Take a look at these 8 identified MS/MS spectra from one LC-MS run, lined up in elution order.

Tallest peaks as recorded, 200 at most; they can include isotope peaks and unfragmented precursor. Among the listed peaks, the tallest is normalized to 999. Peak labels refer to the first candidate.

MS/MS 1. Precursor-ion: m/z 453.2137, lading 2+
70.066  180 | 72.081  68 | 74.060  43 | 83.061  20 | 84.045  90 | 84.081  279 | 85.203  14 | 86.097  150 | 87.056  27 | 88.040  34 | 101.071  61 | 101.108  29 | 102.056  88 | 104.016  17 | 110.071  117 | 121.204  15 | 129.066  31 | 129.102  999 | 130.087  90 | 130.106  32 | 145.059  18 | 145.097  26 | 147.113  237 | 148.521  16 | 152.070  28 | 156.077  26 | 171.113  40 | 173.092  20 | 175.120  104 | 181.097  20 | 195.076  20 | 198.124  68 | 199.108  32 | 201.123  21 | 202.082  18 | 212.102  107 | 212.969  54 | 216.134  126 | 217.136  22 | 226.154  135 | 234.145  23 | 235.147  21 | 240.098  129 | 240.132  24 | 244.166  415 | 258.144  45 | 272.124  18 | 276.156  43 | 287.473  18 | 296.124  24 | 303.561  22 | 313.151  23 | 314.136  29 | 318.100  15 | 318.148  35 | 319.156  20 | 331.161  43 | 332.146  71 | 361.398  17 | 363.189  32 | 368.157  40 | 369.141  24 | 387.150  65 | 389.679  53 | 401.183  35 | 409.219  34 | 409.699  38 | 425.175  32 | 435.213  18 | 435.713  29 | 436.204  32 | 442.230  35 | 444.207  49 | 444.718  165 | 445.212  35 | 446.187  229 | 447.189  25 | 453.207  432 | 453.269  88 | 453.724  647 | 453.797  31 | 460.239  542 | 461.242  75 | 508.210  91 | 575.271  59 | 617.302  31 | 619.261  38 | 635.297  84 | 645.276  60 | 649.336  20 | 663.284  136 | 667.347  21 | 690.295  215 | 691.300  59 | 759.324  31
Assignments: 70.066 [imm P]; 84.045 [imm E-18]; 84.081 [imm K-17]; 88.040 [imm D]; 101.108 [imm K]; 102.056 [imm E]; 129.102 [y1-18]; 130.087 [y1-17]; 130.106 [y1-18 iso1]; 147.113 [y1]; 198.124 [b2-18]; 199.108 [b2-17]; 216.134 [b2]; 217.136 [b2 iso1]; 258.144 [y2-18]; 272.124 [b5^2+]; 276.156 [y2]; 313.151 [b3-18]; 314.136 [b3-17]; 331.161 [b3]; 363.189 [y3]; 401.183 [y7-17^2+]; 409.699 [y7^2+]; 442.230 [y4-18]; 444.207 [prec-18^2+]; 446.187 [b4]; 447.189 [b4 iso1]; 460.239 [y4]; 461.242 [y4 iso1]; 575.271 [y5]; 690.295 [y6]; 691.300 [y6 iso1]; 759.324 [b7]
Putative peptide: SKDDPSEK (prob. 99%)

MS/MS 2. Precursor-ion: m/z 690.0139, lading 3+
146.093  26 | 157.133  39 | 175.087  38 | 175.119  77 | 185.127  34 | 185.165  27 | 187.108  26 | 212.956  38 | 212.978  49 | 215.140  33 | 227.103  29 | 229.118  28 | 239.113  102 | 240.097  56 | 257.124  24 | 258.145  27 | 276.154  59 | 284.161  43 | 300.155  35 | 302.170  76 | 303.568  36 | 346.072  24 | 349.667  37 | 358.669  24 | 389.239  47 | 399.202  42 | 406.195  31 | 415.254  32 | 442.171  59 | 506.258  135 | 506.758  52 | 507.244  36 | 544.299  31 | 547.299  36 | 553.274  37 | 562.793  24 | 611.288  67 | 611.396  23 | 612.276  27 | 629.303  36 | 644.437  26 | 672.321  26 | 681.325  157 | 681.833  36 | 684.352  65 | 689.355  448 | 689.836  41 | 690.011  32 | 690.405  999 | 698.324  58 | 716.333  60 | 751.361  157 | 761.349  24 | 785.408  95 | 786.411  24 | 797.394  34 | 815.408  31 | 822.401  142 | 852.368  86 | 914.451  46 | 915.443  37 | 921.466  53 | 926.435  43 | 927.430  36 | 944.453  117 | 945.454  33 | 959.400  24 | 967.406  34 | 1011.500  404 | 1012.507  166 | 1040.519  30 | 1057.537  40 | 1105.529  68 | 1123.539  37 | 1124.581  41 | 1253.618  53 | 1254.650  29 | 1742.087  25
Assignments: 175.119 [y1]; 187.108 [int SV]; 227.103 [int PE]; 229.118 [int VE]; 239.113 [b2]; 349.667 [b6-18^2+]; 358.669 [b6^2+]; 399.202 [b7-18^2+]; 506.258 [y8^2+]; 506.758 [y8^2+ iso1]; 547.299 [y4]; 562.793 [y9^2+]; 611.288 [b5-18]; 612.276 [b5-17]; 629.303 [b5]; 684.352 [y5]; 690.011 [prec^3+]; 698.324 [b6-18]; 716.333 [b6]; 785.408 [y6]; 786.411 [y6 iso1]; 797.394 [b7-18]; 815.408 [b7]; 914.451 [y7]; 926.435 [b8-18]; 944.453 [b8]; 945.454 [b8 iso1]; 1011.500 [y8]; 1012.507 [y8 iso1]; 1040.519 [b9-17]; 1057.537 [b9]; 1124.581 [y9]; 1253.618 [y10]
Putative peptide: HTVYQSVELPETHQMLR (prob. 99%)

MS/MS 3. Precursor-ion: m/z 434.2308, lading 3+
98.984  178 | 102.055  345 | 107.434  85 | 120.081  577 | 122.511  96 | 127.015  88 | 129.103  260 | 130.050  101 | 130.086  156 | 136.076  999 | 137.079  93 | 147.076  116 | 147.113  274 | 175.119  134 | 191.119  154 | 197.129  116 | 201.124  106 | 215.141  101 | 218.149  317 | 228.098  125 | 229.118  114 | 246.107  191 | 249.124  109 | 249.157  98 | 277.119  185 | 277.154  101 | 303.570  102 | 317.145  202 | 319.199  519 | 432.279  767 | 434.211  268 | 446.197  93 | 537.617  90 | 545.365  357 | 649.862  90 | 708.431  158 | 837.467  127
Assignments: 102.055 [imm E]; 120.081 [imm F]; 129.103 [y1-18]; 130.086 [y1-17]; 136.076 [imm Y]; 137.079 [imm Y iso1]; 147.076 [a2]; 147.113 [y1]; 197.129 [int IT-18]; 201.124 [y2-17]; 215.141 [int IT]; 218.149 [y2]; 228.098 [b3-18]; 246.107 [b3]; 249.124 [int FE-28]; 249.157 [int YI-28]; 277.119 [int FE]; 277.154 [int YI]; 317.145 [b4]; 319.199 [y3]; 432.279 [y4]; 446.197 [b5-18]; 545.365 [y5]; 708.431 [y6]; 837.467 [y7]
Putative peptide: SSAAFEYIITAK (prob. 99%)

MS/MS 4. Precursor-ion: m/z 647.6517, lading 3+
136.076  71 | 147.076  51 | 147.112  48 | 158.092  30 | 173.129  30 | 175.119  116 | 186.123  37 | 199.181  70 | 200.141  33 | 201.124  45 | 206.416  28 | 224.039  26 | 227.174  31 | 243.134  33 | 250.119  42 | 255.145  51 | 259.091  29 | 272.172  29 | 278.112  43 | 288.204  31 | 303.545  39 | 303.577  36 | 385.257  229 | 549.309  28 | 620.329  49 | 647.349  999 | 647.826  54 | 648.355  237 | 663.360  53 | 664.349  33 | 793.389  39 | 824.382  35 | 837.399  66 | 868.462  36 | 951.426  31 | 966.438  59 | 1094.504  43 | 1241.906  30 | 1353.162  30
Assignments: 136.076 [imm Y]; 158.092 [y1-17]; 175.119 [y1]; 199.181 [a2]; 227.174 [b2]; 288.204 [y2]; 549.309 [y4]; 663.360 [y5]; 837.399 [y6]; 966.438 [y7]; 1094.504 [y8]
Putative peptide: IINYNVEQEC(pam)NNFLR via the M+1 peak (prob. 98%)

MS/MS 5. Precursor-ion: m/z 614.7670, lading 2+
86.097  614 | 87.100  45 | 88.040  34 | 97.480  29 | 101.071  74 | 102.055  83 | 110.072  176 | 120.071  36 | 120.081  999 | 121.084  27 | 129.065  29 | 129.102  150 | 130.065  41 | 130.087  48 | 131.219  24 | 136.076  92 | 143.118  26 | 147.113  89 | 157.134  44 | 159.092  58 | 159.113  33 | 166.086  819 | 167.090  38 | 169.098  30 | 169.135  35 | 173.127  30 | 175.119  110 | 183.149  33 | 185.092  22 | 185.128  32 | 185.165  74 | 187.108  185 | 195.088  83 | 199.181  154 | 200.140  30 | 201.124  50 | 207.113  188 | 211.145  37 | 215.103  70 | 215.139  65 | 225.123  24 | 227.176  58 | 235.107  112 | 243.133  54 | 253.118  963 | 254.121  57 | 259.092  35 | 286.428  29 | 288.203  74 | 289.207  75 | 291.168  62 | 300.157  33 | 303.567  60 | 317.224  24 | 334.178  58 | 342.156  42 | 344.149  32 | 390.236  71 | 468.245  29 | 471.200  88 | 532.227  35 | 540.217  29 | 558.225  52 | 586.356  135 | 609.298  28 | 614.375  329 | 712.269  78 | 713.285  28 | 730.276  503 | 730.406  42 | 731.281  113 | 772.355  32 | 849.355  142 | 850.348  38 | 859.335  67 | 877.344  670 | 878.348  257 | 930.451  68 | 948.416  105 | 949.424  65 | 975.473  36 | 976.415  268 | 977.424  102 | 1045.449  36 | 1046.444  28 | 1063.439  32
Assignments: 88.040 [imm D]; 102.055 [imm E]; 110.072 [imm H]; 120.081 [imm F]; 121.084 [imm F iso1]; 159.113 [int VS-28]; 166.086 [y1]; 167.090 [y1 iso1]; 169.098 [int VS-18]; 187.108 [int VS]; 195.088 [b2]; 235.107 [y2-18]; 253.118 [y2]; 254.121 [y2 iso1]; 334.178 [y3-18]; 342.156 [b3]; 471.200 [b4]; 532.227 [b10^2+]; 540.217 [b5-18]; 558.225 [b5]; 712.269 [b7-18]; 730.276 [b7]; 731.281 [b7 iso1]; 849.355 [a8]; 859.335 [b8-18]; 877.344 [b8]; 878.348 [b8 iso1]; 948.416 [a9]; 949.424 [a9 iso1]; 976.415 [b9]; 977.424 [b9 iso1]; 1045.449 [b10-18]; 1046.444 [b10-18 iso1]; 1063.439 [b10]
Putative peptide: HGFESGDFVSF (prob. 99%)

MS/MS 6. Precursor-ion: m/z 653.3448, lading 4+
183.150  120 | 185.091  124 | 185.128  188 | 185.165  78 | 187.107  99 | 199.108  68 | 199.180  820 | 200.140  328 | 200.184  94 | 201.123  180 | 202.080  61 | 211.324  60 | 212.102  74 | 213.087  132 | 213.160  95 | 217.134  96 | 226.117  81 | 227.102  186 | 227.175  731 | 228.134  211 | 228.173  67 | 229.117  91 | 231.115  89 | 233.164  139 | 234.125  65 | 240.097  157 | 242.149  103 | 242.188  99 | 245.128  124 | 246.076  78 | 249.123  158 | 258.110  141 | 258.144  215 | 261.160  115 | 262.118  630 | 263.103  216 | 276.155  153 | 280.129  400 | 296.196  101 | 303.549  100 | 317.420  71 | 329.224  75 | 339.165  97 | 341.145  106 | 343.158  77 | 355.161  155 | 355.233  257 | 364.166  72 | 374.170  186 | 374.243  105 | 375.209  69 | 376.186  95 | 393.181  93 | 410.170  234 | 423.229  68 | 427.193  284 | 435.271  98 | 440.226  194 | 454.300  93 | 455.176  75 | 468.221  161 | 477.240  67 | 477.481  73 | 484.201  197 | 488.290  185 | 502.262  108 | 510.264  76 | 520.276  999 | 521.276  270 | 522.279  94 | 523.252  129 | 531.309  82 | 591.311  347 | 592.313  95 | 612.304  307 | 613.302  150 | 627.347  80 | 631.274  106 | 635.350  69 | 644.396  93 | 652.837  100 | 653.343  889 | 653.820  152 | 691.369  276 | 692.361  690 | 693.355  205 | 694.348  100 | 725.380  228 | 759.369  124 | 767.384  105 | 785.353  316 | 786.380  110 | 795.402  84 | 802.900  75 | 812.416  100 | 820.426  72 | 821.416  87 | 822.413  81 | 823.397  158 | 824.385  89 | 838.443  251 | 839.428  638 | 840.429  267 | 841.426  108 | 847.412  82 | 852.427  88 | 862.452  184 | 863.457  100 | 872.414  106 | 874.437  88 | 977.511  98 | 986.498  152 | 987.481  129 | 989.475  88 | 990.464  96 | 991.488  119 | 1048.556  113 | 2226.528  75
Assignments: 199.180 [a2]; 200.184 [a2 iso1]; 227.175 [b2]; 258.144 [y2-18]; 276.155 [y2]; 343.158 [int QVD]; 355.161 [int PEQ]; 355.233 [b3]; 374.170 [int PFE]; 454.300 [b4]; 484.201 [int PEQE]; 502.262 [y4-18]; 520.276 [y4]; 521.276 [y4 iso1]; 522.279 [y4 iso2]; 591.311 [y5]; 592.313 [y5 iso1]; 631.274 [int PEQEF]; 692.361 [y6]; 821.416 [y7-18]; 822.413 [y7-18 iso1]; 839.428 [y7]; 840.429 [y7 iso1]; 841.426 [y7 iso2]; 986.498 [y8]
Putative peptide: LLQVDESIIKPEQEFFTAPFEK via the M+2 peak (prob. 90%)

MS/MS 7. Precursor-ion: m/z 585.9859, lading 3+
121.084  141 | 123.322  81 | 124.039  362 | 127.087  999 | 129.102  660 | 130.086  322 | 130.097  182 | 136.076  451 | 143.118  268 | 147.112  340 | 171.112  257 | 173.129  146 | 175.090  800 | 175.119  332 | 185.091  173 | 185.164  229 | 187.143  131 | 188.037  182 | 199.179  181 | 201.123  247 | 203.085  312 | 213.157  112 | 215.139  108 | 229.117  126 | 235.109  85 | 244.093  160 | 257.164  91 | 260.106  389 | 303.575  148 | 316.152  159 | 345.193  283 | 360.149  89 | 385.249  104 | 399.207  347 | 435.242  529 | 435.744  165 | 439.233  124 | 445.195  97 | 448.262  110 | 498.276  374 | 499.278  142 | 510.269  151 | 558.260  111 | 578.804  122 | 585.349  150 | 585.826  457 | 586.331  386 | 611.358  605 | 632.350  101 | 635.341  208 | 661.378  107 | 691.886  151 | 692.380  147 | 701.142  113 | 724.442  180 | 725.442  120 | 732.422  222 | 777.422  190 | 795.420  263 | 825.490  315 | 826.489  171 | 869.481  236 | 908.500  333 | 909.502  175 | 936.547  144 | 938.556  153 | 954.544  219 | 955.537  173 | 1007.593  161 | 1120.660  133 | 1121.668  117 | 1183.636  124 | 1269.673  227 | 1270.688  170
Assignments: 175.090 [a2]; 175.119 [y1]; 203.085 [b2]; 260.106 [b3]; 316.152 [int ISD]; 399.207 [y3]; 498.276 [y4]; 499.278 [y4 iso1]; 611.358 [y5]; 635.341 [y11^2+]; 691.886 [y12^2+]; 724.442 [y6]; 725.442 [y6 iso1]; 825.490 [y7]; 826.489 [y7 iso1]; 954.544 [y8]; 1269.673 [y11]
Putative peptide: AMGIISDLETIIVSHR via the M+1 peak (prob. 99%)

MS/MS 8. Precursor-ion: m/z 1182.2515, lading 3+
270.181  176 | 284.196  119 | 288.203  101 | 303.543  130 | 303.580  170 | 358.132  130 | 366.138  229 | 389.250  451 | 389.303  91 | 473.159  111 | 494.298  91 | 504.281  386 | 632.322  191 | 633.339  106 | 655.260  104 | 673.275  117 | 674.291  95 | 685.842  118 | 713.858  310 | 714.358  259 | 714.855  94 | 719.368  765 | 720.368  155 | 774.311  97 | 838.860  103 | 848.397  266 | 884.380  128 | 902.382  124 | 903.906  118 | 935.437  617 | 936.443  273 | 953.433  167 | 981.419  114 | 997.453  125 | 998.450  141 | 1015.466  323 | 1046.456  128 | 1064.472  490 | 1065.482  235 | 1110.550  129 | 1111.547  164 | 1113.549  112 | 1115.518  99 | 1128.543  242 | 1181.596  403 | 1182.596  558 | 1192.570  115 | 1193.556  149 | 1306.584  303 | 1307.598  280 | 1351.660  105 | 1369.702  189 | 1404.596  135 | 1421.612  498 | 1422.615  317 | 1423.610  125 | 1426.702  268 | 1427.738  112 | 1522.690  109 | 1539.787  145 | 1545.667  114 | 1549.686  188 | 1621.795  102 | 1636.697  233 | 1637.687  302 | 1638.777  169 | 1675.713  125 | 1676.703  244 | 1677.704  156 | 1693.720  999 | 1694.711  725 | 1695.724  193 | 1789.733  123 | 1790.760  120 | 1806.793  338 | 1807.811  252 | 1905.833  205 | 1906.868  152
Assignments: 270.181 [int GLV]; 284.196 [int LGL]; 288.203 [y2]; 358.132 [b3]; 389.250 [y3]; 473.159 [b4]; 504.281 [y4]; 632.322 [y5]; 655.260 [b6-18]; 673.275 [b6]; 719.368 [y6]; 720.368 [y6 iso1]; 774.311 [b7]; 838.860 [y15-17^2+]; 848.397 [y7]; 884.380 [b8-18]; 902.382 [b8]; 903.906 [y16^2+]; 935.437 [y8]; 936.443 [y8 iso1]; 953.433 [y17^2+]; 997.453 [b9-18]; 998.450 [b9-17]; 1015.466 [b9]; 1046.456 [y9-18]; 1064.472 [y9]; 1065.482 [y9 iso1]; 1110.550 [b10-18]; 1111.547 [b10-17]; 1128.543 [b10]; 1306.584 [y11]; 1307.598 [y11 iso1]; 1351.660 [b12-18]; 1369.702 [b12]; 1404.596 [y12-17]; 1421.612 [y12]; 1422.615 [y12 iso1]; 1423.610 [y12 iso2]; 1426.702 [b13]; 1427.738 [y26-17^2+]; 1539.787 [b14]; 1549.686 [y13]; 1636.697 [y14]; 1637.687 [y14 iso1]; 1675.713 [y15-18]; 1676.703 [y15-17]; 1677.704 [y15-17 iso1]; 1693.720 [y15]; 1694.711 [y15 iso1]; 1695.724 [y15 iso2]; 1806.793 [y16]; 1807.811 [y16 iso1]; 1905.833 [y17]
Putative peptide: NDQDSLTQLLQLGLVVLGSQDNQESESQDTLR via the M+1 peak (prob. 99%)

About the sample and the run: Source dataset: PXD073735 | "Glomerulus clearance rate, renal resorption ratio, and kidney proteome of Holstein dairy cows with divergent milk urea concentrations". Sample origin: Bos taurus. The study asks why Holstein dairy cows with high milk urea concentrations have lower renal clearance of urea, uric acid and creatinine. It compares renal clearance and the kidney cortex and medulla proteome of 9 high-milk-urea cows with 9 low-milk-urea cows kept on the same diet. The sample: strain: German Holstein; material: kidney cortex and medulla; medium: total mixed ration, 15% crude protein. The sample was digested using trypsin. The data come from Q Exactive HF.